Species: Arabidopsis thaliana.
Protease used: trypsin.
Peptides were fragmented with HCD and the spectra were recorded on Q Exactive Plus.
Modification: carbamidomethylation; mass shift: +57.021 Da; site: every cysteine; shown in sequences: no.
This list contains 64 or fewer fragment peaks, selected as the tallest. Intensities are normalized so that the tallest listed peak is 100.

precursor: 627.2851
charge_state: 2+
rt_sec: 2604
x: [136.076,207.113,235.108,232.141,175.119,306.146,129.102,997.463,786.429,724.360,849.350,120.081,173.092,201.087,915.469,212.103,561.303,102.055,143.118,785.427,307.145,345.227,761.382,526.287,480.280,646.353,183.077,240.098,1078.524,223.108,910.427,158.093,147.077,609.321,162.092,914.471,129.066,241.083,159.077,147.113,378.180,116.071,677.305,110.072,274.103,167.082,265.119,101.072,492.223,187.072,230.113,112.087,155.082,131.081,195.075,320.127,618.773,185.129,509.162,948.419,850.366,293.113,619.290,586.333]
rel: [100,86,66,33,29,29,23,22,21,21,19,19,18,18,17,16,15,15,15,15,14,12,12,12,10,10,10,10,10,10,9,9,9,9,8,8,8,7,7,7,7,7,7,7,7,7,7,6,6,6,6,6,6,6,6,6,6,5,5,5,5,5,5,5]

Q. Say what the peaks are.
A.
147.113,y1 +K
307.145,y2 +C
378.180,y3 +A
492.223,y4 +N
677.305,y6 +AN
849.350,y8 +GD
948.419,y9 +V
235.108,b2 +SF
306.146,b3 +A
129.102,y1-H2O
207.113,a2
618.773,precursor-NH3²⁺
120.081,imm. F

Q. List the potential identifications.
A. SFAVGDANNACK
Match confidence: very high, 99%
Other candidates: -

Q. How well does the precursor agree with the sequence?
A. With a calculated m/z of 627.2826, the error comes to +4.0 ppm.

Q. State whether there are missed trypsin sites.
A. None present.

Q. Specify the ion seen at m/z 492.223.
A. m/z 492.223 corresponds to y4, i.e. the last 4 residues (NACK), charge 1+.